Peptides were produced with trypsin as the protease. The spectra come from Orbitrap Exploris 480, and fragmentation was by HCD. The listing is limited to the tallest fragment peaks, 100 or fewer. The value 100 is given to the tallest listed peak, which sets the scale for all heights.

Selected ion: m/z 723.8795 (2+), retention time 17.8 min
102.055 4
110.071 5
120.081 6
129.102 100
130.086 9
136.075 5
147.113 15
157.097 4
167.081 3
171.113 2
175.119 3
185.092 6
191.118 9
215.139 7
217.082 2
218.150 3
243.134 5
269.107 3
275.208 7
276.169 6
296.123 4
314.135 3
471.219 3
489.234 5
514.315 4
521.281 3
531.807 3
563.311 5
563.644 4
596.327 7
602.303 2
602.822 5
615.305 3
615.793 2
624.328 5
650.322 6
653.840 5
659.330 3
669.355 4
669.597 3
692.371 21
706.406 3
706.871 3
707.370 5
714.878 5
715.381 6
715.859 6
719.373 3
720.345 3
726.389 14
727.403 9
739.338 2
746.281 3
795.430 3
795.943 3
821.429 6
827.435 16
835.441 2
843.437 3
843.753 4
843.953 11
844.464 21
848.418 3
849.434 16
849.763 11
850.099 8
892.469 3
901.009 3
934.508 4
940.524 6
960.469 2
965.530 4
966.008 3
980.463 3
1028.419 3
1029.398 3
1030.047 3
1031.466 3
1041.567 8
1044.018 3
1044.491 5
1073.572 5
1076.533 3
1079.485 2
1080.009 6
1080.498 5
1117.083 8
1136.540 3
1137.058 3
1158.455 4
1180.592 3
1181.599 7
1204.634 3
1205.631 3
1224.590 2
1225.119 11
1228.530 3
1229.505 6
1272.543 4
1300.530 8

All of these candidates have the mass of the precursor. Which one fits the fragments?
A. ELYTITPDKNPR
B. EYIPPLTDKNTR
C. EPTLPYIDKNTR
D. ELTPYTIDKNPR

The answer is A, ELYTITPDKNPR.

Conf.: probable
What each peak is: 175.119 = y1 +R | 514.315 = y4 +KNP | 726.389 = y6 +PD | 827.435 = y7 +T | 940.524 = y8 +I | 1041.567 = y9 +T | 521.281 = y9^2 | 1204.634 = y10 +Y | 602.822 = y10^2 | 243.134 = b2 +EL | 489.234 = b4-18 | 102.055 = a1 | 215.139 = a2 | 714.878 = precursor-18^2 | 715.381 = precursor-17^2 | 136.075 = imm. Y | 1205.631 = y10 13C